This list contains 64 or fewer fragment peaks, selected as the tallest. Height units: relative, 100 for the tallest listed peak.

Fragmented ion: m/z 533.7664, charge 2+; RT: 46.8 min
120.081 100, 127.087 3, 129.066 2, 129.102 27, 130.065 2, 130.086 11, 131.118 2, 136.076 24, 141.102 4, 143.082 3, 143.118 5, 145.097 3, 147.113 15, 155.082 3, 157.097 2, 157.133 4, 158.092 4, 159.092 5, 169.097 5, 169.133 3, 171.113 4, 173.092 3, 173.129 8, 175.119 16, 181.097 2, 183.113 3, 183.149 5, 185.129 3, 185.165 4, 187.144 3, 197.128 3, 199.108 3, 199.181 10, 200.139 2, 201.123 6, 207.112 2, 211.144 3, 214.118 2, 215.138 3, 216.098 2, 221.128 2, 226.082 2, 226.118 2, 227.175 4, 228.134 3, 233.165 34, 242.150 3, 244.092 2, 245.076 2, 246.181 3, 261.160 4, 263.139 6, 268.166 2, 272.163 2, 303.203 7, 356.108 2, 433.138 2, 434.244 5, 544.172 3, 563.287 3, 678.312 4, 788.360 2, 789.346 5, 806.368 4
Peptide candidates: {"FLQDEMGVK": 0.99}
Modifications: none
Elemental formula: C47H75N11O15S
Calculated mass: 1065.5165 Da
Mass error: +1.7 ppm
Bonds covered: 7 of 8
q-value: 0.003
Neutral mass: 1065.518 Da
Ions assigned:
120.081  imm. F
233.165  a_2
129.102  y_1-H2O
147.113  y_1
130.086  y_1-NH3
303.203  y_3
434.244  y_4
789.346  y_7-NH3
261.160  b_2
806.368  y_7
678.312  y_6
563.287  y_5
242.150  internal LQ
246.181  y_2
157.097  internal GV
788.360  y_7-H2O
245.076  internal DE
244.092  internal QD
216.098  internal QD-CO
433.138  internal DEMG

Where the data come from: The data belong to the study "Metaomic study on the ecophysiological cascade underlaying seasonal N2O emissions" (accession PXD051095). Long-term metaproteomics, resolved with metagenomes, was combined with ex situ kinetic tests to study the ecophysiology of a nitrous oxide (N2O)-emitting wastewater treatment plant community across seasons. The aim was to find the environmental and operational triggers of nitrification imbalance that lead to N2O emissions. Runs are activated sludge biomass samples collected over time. Conditions of this sample: organism: wastewater treatment plant microbial community; extract: total protein, tryptic peptides. The digest was prepared with trypsin. Data were collected with HCD fragmentation on Q Exactive Plus.